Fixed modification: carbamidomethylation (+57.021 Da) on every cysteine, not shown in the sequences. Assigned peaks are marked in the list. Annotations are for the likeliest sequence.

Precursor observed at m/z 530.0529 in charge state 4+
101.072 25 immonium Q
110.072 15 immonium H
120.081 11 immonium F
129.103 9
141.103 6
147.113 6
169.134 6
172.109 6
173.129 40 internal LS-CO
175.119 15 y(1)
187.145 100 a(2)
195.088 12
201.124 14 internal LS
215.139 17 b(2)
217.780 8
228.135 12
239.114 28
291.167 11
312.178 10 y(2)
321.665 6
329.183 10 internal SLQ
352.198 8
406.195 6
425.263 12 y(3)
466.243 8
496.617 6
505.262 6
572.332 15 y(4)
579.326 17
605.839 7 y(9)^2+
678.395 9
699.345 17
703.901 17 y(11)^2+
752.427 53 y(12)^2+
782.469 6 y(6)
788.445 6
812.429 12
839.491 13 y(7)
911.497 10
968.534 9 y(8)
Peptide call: TLSLQAPPVK[+114.0429]EGPLFIHR (99%)
PTMs: a diglycine remnant of ubiquitin on K10 | Share of listed intensity explained: 64% | Backbone bonds with an ion: 11 of 17 | Observed mass: 2116.182 Da | Order taken from the database: T1-L2, S3-A6, P8-V9, P13-L14

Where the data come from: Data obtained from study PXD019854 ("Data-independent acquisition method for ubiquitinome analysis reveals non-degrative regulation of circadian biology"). The sample analysed here came from Homo sapiens. Sample conditions: strain: U2OS; material: cells; treatment: MG132 (proteasome inhibitor); dose: 10 µM; time: 4 h; medium: DMEM with 10% fetal bovine serum; extract: diGly (K-ε-GG) antibody enrichment; fraction: pool P2. The peptides result from digestion with trypsin. Note that the data were acquired on Q Exactive with HCD fragmentation.